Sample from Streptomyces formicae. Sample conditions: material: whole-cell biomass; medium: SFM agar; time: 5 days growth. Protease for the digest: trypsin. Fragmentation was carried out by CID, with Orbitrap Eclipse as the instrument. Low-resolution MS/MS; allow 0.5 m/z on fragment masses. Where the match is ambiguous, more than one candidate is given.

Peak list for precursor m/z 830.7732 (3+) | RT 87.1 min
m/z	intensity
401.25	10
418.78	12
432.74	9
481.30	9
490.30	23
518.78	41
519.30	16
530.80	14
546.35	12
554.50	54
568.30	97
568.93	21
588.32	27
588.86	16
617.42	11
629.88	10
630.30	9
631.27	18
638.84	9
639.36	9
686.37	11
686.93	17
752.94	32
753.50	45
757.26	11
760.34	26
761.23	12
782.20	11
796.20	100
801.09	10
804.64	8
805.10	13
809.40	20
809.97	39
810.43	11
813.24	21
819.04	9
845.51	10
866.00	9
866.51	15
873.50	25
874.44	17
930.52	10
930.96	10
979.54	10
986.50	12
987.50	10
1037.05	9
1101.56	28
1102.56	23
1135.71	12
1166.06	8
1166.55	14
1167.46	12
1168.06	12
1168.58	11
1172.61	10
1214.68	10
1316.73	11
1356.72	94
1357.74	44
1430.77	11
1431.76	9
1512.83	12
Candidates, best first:
- [TMTpro]-ITTHFGVDTLDIIETEPER (very high)
Elemental formula: C104[13C]7H177N25[15N]2O37
Matched intensity: 28%
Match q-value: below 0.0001
From protein: ATP-dependent RecD2 DNA helicase (recD2, A0A291Q7Z1)
Protein positions: 102-120
Taxon: Streptomyces formicae
Precursor neutral mass: 2489.298 Da
Residues whose order the peaks leave open: I1-T2, T3-G6, T15-E16, P17-R19
Interpreted peaks:
401.25 → y3
631.27 → y5
760.34 → y6
873.50 → y7
986.50 → y8
1101.56 → y9
1214.68 → y10
1430.77 → y12
519.30 → b2
481.30 → b6²⁺
530.80 → b7²⁺
588.32 → b8²⁺
638.84 → b9²⁺
752.94 → b11²⁺
809.40 → b12²⁺
866.00 → b13²⁺
930.96 → b14²⁺
629.88 → b9-H2O²⁺
761.23 → y6+i
874.44 → y7+i
1102.56 → y9+i
1431.76 → y12+i